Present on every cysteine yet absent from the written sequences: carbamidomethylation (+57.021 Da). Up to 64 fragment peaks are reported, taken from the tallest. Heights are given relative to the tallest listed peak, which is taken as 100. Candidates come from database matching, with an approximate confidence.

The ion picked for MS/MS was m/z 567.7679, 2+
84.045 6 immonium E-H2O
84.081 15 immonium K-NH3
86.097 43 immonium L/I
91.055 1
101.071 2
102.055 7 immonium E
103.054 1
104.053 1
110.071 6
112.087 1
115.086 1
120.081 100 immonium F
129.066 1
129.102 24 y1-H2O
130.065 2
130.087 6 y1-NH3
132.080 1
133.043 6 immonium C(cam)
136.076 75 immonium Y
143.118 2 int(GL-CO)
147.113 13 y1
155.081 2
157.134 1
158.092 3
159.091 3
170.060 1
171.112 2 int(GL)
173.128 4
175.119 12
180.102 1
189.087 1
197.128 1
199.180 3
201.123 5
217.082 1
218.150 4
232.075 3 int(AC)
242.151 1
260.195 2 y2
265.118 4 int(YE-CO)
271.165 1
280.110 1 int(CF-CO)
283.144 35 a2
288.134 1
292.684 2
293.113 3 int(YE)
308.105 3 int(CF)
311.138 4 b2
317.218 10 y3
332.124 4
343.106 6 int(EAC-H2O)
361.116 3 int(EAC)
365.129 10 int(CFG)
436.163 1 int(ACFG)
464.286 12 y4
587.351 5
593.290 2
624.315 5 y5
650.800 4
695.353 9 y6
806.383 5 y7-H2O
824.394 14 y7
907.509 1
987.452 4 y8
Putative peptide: FYEACFGLK (secure)
PTMs: only the fixed ones
Precursor error: -0.3 ppm
Cleavages seen: 8 of 8
Protein: Aldoketomutase (SAMN04488557_3360, A0A1I7NT28)
Protein positions: 20-28
Residues the ladder does not order: none

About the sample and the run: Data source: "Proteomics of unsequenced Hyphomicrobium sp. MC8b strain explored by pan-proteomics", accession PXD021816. The sample analysed here came from Hyphomicrobium sp. MC8b. The sample: strain: MC8b; material: cells; medium: mineral minimal medium; time: exponential phase; genome: PRJEB40967. Protein digestion was performed with trypsin. Which instrument? Q Exactive HF.